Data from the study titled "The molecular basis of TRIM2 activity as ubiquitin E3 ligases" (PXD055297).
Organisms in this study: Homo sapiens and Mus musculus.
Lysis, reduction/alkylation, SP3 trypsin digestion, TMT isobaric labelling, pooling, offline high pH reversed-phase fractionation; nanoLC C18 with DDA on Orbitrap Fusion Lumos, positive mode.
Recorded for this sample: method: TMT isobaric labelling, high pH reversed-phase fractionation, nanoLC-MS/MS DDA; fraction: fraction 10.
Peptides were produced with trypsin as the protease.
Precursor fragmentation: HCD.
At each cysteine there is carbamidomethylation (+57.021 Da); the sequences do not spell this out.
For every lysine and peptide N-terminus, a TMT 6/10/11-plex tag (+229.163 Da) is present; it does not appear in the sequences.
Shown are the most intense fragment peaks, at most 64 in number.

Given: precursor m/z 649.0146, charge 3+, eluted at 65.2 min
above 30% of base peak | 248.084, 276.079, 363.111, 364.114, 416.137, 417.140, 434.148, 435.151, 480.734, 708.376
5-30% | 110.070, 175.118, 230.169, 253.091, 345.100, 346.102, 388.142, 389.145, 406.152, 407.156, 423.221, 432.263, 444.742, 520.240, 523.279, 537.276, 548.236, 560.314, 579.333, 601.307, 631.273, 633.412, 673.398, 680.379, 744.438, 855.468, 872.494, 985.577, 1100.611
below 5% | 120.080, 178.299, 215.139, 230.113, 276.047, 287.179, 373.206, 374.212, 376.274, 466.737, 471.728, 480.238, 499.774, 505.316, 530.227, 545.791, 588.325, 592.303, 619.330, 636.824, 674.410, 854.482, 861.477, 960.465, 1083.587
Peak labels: 480.734 = b6++ | 708.376 = b4 | 744.438 = y7 | 110.070 = immonium H | 872.494 = y8 | 673.398 = y6 | 423.221 = b5++ | 560.314 = y5 | 253.091 = internal HD | 985.577 = y9 | 579.333 = b3 | 175.118 = y1 | 1100.611 = y10 | 601.307 = b8++ | 537.276 = b7++ | 680.379 = a4 | 230.169 = cleaved tag | 855.468 = y8-NH3 | 432.263 = b2 | 636.824 = b9++ | 960.465 = b6 | 471.728 = b6-H2O++ | 230.113 = internal TQ | 854.482 = y8-H2O | 592.303 = b8-H2O++ | 619.330 = y11++ | 120.080 = immonium F | 1083.587 = y10-NH3
Rank 1: TTFEHDIQALGTQVR
Reliability: 0.99
Modifications: only the fixed ones
Chemical formula: C82[13C]4H138N23[15N]O27
Monoisotopic mass: 1944.0268 Da
Backbone bonds with an ion: 10 of 14
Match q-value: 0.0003
Neutral mass: 1944.022 Da
Peptide ends: one end was not made by the enzyme
Stretches of unproven order: T1-T2, G11-V14